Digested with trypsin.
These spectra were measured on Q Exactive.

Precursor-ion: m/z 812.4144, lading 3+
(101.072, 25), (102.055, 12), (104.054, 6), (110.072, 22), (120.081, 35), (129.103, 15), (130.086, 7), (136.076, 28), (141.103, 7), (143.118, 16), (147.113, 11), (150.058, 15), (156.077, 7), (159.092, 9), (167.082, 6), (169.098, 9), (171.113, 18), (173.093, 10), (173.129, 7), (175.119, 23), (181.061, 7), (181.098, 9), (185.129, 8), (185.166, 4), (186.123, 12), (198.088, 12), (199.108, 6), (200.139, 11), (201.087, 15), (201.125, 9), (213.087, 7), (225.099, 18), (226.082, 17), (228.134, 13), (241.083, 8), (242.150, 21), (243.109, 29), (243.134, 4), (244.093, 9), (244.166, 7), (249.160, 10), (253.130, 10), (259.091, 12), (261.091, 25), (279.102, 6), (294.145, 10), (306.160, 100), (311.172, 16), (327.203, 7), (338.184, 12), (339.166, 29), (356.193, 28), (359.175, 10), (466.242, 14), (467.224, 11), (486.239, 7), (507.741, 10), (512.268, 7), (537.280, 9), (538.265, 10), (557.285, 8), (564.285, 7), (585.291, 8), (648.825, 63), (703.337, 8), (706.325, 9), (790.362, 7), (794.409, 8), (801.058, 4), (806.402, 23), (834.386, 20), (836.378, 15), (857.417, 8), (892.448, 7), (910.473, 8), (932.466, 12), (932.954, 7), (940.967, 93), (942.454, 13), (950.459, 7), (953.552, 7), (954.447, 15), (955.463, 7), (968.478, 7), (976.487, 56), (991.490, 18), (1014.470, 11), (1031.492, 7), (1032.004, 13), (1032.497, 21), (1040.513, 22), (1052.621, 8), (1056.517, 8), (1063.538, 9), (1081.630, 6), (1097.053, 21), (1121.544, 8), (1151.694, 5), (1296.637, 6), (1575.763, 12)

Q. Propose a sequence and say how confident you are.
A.
1) QNLQAPATVTDWRPWLHDMR, probability 0.90

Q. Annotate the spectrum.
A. {"a1": 101.07, "imm(M)": 104.05, "imm(H)": 110.07, "int(AP-CO)": 141.10, "imm(W)": 159.09, "int(AP)": 169.10, "int(AT)": 173.09, "int(TV-CO)": 173.13, "y1": 175.12, "int(NL-CO)": 200.14, "int(TV)": 201.13, "b2-H2O": 225.10, "b2-NH3": 226.08, "int(NL)": 228.13, "int(LQ)": 242.15, "b2": 243.11, "y2": 306.16, "b3-H2O": 338.18, "b3-NH3": 339.17, "b3": 356.19, "b4-H2O": 466.24, "b4-NH3": 467.22, "b5-H2O": 537.28, "b5-NH3": 538.27, "int(PATVTD)": 585.29, "y9++": 648.83, "y12++": 806.40, "y6": 857.42, "y14++": 892.45, "y15++": 940.97, "y16++": 976.49, "y17-NH3++": 1032.00, "y17-NH3++ M+1": 1032.50, "y17++": 1040.51, "b18-H2O++": 1056.52, "y18++": 1097.05, "b11-H2O": 1121.54, "y9": 1296.64}

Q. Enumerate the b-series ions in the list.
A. b2 and b3.

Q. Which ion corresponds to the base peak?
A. m/z 306.160 is labelled y2, which refers to the last 2 residues (MR), charge 1+.